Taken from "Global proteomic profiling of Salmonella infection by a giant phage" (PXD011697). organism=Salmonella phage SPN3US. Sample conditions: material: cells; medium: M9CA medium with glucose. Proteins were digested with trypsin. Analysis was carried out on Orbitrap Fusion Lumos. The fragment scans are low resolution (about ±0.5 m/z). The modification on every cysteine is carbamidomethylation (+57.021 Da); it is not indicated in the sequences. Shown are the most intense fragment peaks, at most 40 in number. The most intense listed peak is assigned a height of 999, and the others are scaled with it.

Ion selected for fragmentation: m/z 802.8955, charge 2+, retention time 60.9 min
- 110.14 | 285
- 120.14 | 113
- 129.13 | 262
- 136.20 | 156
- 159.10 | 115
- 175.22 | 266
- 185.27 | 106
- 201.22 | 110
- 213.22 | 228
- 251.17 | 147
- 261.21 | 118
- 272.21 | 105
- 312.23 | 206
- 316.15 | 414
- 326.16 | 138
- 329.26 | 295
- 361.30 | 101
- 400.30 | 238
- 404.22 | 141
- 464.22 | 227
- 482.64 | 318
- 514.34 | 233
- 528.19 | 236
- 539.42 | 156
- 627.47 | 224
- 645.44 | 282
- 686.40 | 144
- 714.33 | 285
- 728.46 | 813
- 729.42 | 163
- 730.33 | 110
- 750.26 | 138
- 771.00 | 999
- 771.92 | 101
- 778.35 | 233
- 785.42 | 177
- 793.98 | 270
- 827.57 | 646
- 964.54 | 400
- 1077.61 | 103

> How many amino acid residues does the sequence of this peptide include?
Residue count: 15.

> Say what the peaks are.
110.14 -> imm. H, 175.22 -> y1, 312.23 -> y3-NH3, 316.15 -> b3, 329.26 -> y3, 400.30 -> y4, 482.64 -> y9++, 514.34 -> y5, 528.19 -> b5, 539.42 -> y10++, 627.47 -> y6, 645.44 -> y12++, 728.46 -> y7, 729.42 -> y7 13C, 778.35 -> b7, 793.98 -> precursor-H2O++, 827.57 -> y8, 964.54 -> y9, 1077.61 -> y10

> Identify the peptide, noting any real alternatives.
(pyro)-QGM(ox)PDLHVTLNAPGR
P(correct): 99%
Alternatives: none

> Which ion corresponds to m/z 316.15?
mz=316.15; ion=b3; description=the first 3 residues (QGM), charge 1+

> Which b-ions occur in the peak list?
b3, b5 and b7.

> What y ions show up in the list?
y1, y3, y4, y5, y6, y7, y8, y9, y10 and y12.

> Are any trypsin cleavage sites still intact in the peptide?
Count: 0.